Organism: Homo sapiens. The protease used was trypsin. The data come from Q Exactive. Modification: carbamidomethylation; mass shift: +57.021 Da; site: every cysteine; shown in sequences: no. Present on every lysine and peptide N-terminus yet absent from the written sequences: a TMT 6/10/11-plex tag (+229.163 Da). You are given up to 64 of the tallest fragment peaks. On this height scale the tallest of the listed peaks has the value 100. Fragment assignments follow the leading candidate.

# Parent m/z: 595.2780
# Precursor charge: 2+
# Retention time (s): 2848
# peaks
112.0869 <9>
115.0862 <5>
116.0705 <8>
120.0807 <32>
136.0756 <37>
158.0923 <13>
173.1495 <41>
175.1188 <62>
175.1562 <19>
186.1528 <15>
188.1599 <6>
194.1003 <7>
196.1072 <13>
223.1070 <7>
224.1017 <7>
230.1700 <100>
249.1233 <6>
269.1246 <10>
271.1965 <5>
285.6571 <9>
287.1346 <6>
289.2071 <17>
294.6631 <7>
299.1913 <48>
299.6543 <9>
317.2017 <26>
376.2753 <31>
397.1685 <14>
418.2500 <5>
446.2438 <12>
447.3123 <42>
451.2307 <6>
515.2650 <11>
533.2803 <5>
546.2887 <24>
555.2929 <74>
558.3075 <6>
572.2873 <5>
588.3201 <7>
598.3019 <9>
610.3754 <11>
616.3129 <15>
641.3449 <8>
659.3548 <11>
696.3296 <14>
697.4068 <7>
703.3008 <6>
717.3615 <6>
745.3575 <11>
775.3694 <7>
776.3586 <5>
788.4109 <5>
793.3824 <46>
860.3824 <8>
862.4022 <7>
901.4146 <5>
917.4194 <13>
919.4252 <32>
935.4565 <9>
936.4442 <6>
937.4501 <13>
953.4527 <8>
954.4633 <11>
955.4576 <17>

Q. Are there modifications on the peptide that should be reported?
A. Yes. Mods: phosphorylation on S1.

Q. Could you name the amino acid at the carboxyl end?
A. It is arginine (R).

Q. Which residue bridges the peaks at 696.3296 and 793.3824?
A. They sit 97.0528 apart, and that matches proline (P) (residue mass 97.0528).

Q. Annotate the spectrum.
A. 175.12 -> y_1, 451.23 -> y_3, 696.33 -> y_6, 793.38 -> y_7, 397.17 -> b_1, 158.09 -> y_1-NH3, 287.13 -> y_2-NH3, 775.37 -> y_7-H2O, 776.36 -> y_7-NH3, 641.34 -> b_5-H3PO4, 788.41 -> b_6-H3PO4, 546.29 -> p-H3PO4²⁺, 112.09 -> Imm-R-NH3, 120.08 -> Imm-F, 230.17 -> tag ion

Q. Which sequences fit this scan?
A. S[Phospho]PGSTFER, fairly confident; or S[Phospho]PFGSTER, doubtful

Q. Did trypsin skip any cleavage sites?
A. Missed cleavages: none.

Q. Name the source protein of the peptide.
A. Collagen alpha-1(XVII) chain (COL17A1, Q9UMD9), residues 93 to 100.